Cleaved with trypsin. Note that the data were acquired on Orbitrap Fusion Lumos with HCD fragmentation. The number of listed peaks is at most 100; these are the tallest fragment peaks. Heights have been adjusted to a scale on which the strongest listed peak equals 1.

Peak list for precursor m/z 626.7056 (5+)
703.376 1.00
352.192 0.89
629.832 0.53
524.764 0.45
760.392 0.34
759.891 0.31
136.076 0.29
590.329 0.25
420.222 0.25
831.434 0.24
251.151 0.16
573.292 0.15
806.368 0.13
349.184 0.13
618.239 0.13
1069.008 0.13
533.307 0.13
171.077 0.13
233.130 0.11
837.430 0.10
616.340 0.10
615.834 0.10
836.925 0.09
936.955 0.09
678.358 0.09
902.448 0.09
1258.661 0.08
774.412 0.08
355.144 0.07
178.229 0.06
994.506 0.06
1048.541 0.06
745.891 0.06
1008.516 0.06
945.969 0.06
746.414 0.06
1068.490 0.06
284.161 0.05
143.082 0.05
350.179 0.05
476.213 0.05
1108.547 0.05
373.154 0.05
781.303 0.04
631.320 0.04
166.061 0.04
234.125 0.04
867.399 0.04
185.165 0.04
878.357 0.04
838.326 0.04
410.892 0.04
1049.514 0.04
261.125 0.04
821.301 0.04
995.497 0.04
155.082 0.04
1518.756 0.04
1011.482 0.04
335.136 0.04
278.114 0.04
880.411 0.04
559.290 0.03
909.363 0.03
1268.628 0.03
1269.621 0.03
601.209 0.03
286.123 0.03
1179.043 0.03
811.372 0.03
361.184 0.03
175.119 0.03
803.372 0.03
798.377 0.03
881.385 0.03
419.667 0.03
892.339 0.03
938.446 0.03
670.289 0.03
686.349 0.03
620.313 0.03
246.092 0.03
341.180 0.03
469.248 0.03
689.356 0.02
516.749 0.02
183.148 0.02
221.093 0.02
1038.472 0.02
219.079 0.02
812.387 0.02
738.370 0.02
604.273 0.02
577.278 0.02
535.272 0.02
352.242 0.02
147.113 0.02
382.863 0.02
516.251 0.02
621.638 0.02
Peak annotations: 175.12 y1 +R | 349.18 y3 +SS | 420.22 y4 +A | 533.31 y5 +L | 590.33 y6 +G | 703.38 y7 +P[Oxidation] | 352.19 y7²⁺ | 774.41 y8 +A | 831.43 y9 +G | 994.51 y10 +Y | 1108.55 y11 +N | 806.37 y16²⁺ | 251.15 b2 +IH | 524.76 b8²⁺ | 350.18 b8³⁺ | 573.29 b9²⁺ +P | 1258.66 b10 +L | 629.83 b10²⁺ | 678.36 b11²⁺ +P | 759.89 b12²⁺ +Y | 836.93 b14²⁺ +PG | 902.45 b15²⁺ +M | 945.97 b16²⁺ +S | 1011.48 b17²⁺ +M | 686.35 y7-NH3 | 516.25 b8-NH3²⁺ | 936.96 b16-H2O²⁺ | 143.08 P[Oxidation]G-CO internal | 155.08 PG internal | 171.08 P[Oxidation]G internal | 219.08 MS internal | 221.09 YG internal | 233.13 PY-CO internal | 246.09 MN internal | 261.13 PY internal | 278.11 NY internal | 284.16 P[Oxidation]GL internal | 286.12 PGM internal | 335.14 NYG internal | 373.15 PGMS internal | 618.24 PGMSMN internal | 136.08 imm Y | 516.75 b8-NH3²⁺ M+1 | 760.39 b12²⁺ M+1 | 837.43 b14²⁺ M+1
Plausible peptides:
- IHKPHFC[Carbamidomethyl]QPLPYPGMSMNYGAP[Oxidation]GLASSR - confident
Precursor mass error: +4.3 ppm
Matched intensity: 76%
Cleavages seen: 19 of 27
Measured neutral mass: 3128.492 Da
Residues whose order the peaks leave open: I1-H2, K3-Q8, P13-G14